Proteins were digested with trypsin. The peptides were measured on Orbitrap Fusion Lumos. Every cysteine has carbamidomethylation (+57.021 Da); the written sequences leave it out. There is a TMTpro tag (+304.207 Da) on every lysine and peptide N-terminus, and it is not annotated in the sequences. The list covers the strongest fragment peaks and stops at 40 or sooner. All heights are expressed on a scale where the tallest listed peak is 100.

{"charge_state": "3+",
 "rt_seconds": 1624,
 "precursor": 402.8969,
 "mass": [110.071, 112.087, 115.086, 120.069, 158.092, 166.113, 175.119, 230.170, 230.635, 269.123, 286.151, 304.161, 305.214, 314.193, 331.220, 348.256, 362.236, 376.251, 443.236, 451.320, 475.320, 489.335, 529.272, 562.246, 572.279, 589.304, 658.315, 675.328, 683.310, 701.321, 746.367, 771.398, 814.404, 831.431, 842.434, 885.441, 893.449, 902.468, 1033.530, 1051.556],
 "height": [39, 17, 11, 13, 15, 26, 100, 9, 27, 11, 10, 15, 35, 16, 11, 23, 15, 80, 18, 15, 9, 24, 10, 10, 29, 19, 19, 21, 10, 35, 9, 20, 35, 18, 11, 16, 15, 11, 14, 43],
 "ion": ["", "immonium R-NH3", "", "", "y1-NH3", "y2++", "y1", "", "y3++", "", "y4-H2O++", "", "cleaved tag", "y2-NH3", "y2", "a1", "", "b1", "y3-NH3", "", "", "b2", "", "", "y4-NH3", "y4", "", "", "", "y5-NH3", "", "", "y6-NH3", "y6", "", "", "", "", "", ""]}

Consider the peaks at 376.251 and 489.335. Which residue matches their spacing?
Spacing 113.084 -> leucine or isoleucine (L/I), residue mass 113.084.

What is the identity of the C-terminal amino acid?
Arginine [R].

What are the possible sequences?
ALEEERR, 99%

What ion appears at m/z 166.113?
The peak at m/z 166.113 is assigned to y2++, which represents the last 2 residues (RR), charge 2+.

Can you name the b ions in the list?
b1 and b2.